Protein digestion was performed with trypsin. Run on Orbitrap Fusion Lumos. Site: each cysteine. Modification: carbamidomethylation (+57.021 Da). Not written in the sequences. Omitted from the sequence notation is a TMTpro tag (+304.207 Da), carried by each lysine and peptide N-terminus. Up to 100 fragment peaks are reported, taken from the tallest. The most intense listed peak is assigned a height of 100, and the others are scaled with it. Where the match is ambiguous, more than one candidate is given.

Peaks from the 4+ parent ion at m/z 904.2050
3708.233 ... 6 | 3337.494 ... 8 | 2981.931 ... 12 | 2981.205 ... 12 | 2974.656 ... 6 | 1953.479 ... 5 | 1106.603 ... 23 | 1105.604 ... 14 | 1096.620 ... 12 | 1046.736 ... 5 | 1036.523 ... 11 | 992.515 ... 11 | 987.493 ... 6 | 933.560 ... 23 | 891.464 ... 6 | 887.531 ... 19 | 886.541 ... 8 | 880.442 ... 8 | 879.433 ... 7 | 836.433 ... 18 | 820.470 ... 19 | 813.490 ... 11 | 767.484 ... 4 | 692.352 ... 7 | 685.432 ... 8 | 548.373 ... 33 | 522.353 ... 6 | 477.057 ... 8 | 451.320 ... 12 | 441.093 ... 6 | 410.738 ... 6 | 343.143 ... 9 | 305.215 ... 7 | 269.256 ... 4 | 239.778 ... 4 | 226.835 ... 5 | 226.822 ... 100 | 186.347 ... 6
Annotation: y2 at 548.373, b6 at 933.560, b5 at 820.470, y12^2 at 836.433, b7 at 1096.620, y1 at 451.320, y5 at 813.490, y3 at 685.432, cleaved tag at 305.215, y15^2 at 987.493, y13-H2O^2 at 891.464
First choice: TALTELYGM[Oxidation]ENPSSQPMAELWMGAHPK (prob. 0.85)
Formula: C147[13C]14H251N35[15N]4O48S3 | Calculated mass: 3612.7912 Da | Explained intensity: 32% | Backbone bonds with an ion: 9 of 26 | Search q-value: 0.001 | Measured neutral mass: 3612.791 Da